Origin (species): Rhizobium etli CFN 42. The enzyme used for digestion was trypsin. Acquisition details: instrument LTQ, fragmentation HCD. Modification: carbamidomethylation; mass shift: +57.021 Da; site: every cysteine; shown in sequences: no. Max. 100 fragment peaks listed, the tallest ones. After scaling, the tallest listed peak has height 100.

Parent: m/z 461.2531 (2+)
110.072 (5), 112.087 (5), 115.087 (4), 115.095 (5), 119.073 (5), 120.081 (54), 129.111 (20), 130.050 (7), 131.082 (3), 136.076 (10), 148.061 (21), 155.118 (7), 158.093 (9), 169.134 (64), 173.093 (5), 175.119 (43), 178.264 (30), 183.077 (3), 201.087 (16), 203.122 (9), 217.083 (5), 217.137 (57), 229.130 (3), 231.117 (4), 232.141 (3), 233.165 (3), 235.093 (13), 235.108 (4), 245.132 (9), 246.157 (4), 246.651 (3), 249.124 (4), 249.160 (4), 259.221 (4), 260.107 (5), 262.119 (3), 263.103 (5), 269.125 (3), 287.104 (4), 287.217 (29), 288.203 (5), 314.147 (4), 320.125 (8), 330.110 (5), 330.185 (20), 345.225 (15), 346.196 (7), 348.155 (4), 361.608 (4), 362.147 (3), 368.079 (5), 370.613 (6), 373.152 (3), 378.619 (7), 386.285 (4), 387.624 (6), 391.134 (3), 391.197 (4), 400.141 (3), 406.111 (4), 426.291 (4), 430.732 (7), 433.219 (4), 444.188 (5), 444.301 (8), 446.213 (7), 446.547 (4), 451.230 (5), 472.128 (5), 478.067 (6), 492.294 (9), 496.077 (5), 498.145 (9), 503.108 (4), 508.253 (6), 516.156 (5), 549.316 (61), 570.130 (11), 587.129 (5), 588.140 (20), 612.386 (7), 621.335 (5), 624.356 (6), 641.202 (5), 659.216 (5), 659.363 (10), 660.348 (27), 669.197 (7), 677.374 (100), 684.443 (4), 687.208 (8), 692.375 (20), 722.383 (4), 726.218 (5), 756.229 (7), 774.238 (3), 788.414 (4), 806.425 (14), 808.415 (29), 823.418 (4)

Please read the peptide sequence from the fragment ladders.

From precursor m/z 461.2531 and charge 2+, the neutral mass comes to 920.492 Da.

y-ion ladder, read starting at the C-terminus, from H2O plus a proton (19.018):
y1 175.119: +156.101 = R
y2 288.203: +113.084 = L/I
y3 345.225: +57.022 = G
y4 492.294: +147.069 = F
y5 549.316: +57.022 = G
y6 677.374: +128.058 = Q
y7 808.415: +131.041 = M
From the final y ion to the full peptide (MH+): 113.08 = L/I

The peptide LMQGFGLR is the match, with a theoretical mass of 920.490 Da. Caveat: nothing in these steps tells L from I.

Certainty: near certain, 99%
Interpreted peaks: 677.374 is y6, 549.316 is y5, 217.137 is a2, 120.081 is Imm-F, 175.119 is y1, 808.415 is y7, 660.348 is y6-NH3, 345.225 is y3, 158.093 is y1-NH3, 492.294 is y4, 245.132 is b2, 112.087 is Imm-R-NH3, 288.203 is y2, 246.651 is y4 2+, 262.119 is internal GFG
Probably co-isolated: VMALFEGR, charge 2, m/z 461.74; its peaks: 231.117 is b2, 232.141 is y2, 508.253 is y4, 621.335 is y5, 692.375 is y6, 823.418 is y7